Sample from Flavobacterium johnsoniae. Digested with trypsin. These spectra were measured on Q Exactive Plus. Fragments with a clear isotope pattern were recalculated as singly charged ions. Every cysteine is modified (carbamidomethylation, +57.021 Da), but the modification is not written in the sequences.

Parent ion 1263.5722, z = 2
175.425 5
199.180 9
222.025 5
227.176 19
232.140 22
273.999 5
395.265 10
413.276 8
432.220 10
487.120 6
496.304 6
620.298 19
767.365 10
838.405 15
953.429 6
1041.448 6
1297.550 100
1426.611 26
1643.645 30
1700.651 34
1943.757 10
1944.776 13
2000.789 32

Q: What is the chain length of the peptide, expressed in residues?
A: Its length is 24 residues.

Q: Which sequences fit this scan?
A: IIVSLGGWGGCEPCSDAFSTAEGR, almost certain, 99%

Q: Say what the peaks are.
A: {"232.140": "y2", "432.220": "y4", "620.298": "y6", "767.365": "y7", "838.405": "y8", "953.429": "y9", "1297.550": "y12", "1643.645": "y15", "1700.651": "y16", "1943.757": "y18", "2000.789": "y19", "227.176": "b2", "413.276": "b4", "395.265": "b4-H2O", "199.180": "a2", "1944.776": "y18 M+1"}

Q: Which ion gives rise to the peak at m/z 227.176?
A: You are looking at b2 at m/z 227.176, which corresponds to the first 2 residues (II), charge 1+.

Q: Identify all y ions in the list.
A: y2, y4, y6, y7, y8, y9, y12, y15, y16, y18 and y19.

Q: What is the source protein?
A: chitinase (SAMN05444388_102313, A0A1M5IZ07), residues 89 to 112.

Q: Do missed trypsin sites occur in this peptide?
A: Missed sites: 0.